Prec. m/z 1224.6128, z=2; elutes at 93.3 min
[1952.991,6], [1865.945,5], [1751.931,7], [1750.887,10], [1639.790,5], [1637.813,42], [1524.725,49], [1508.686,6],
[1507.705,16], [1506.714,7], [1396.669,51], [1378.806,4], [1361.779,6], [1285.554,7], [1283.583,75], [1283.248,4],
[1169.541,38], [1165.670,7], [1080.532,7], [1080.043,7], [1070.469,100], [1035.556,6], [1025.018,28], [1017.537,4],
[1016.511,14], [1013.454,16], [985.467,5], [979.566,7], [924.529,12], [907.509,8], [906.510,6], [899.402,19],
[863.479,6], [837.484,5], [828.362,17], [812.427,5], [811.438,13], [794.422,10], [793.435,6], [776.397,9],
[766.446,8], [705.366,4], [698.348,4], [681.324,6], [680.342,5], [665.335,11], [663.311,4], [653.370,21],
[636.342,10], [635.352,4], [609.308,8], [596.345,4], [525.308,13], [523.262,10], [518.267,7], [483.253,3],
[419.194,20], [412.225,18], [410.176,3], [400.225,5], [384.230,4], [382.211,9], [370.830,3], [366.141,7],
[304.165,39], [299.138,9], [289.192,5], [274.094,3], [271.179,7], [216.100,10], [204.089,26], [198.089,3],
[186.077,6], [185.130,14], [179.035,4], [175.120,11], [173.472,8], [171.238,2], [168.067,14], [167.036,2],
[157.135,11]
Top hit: ALSQPSNLLQLNVGNAM(diox)FVDER - 0.90
Mods: dioxidation on M17
Chemical formula: C104H170N30O36S
Precursor mass error: -0.2 ppm
Cleavages seen: 17 of 21
Observed mass: 2447.211 Da
Order taken from the database: A1-L2, S3-Q4, P5-N7
Ion assignments: a2+ = 157.135, y1+ = 175.120, b2+ = 185.130, internal SQ-H2O = 198.089, internal SQ = 216.100, internal PSN = 299.138, y2+ = 304.165, b4-H2O+ = 382.211, internal LNVG = 384.230, b4+ = 400.225, internal M(diox)FV = 410.176, internal PSNL = 412.225, y3+ = 419.194, y4+ = 518.267, internal PSNLL = 525.308, internal PSNLLQ = 653.370, y5+ = 665.335, b7-H2O+ = 680.342, b7-NH3+ = 681.324, b7+ = 698.348, b8-H2O+ = 793.435, b8-NH3+ = 794.422, b8+ = 811.438, y6+ = 828.362, y7+ = 899.402, b9-H2O+ = 906.510, b9-NH3+ = 907.509, b9+ = 924.529, y8+ = 1013.454, y18-NH3++ = 1016.511, y18++ = 1025.018, b10-NH3+ = 1035.556, y9+ = 1070.469, y19-H2O++ = 1080.043, y19-NH3++ = 1080.532, b11+ = 1165.670, y10+ = 1169.541, y11+ = 1283.583, y12+ = 1396.669, y13-H2O+ = 1506.714, y13-NH3+ = 1507.705, y13+ = 1524.725, y14+ = 1637.813, y15+ = 1750.887

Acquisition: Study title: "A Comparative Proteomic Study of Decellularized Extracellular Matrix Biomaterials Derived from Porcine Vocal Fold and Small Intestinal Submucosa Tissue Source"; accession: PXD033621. The sample derives from Sus scrofa. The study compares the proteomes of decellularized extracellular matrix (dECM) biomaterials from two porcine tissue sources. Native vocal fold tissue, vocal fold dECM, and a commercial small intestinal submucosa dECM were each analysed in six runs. The sample: material: small intestinal submucosa; treatment: decellularized (commercial). Protease used: trypsin. The mass spectrometer used for acquisition was Orbitrap Fusion.